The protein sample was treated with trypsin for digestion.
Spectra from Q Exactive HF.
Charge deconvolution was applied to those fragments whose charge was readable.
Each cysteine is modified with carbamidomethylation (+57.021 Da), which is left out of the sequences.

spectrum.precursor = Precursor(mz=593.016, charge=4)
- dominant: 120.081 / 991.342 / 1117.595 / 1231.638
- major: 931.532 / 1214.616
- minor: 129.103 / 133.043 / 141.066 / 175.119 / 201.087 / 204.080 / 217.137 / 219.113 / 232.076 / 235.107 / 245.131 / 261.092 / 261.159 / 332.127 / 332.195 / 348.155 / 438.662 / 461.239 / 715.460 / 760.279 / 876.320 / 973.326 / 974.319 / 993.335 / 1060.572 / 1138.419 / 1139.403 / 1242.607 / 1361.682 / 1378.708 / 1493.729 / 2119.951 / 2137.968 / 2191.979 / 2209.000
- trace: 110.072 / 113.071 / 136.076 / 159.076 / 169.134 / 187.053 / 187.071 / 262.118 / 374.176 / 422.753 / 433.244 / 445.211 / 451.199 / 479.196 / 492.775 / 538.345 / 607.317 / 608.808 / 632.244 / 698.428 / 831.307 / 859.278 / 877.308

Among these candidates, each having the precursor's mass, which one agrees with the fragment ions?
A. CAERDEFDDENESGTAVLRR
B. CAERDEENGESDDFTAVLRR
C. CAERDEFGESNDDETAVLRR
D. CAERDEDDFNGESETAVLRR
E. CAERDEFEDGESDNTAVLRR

D = CAERDEDDFNGESETAVLRR. Matched b and y ions by option: 8 for A, 6 for B, 7 for C, 17 for D and 6 for E.

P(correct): 0.99
Annotated peaks: y1 at 175.119, y6 at 715.460, y7++ at 422.753, y8 at 931.532, y9 at 1060.572, y10 at 1117.595, y11 at 1231.638, y12 at 1378.708, y13 at 1493.729, y18 at 2137.968, y19 at 2209.000, b2 at 232.076, b5 at 632.244, b7 at 876.320, b7++ at 438.662, b8 at 991.342, b9 at 1138.419, y6-NH3 at 698.428, y11-NH3 at 1214.616, y11-H2O++ at 607.317, y12-NH3 at 1361.682, y18-H2O at 2119.951, y19-NH3 at 2191.979, b7-NH3 at 859.278, b8-H2O at 973.326, b8-NH3 at 974.319, a1 at 133.043, a2 at 204.080, int(GE-CO) at 159.076, int(GE) at 187.071, int(AE) at 201.087, int(FN) at 262.118, Imm-F at 120.081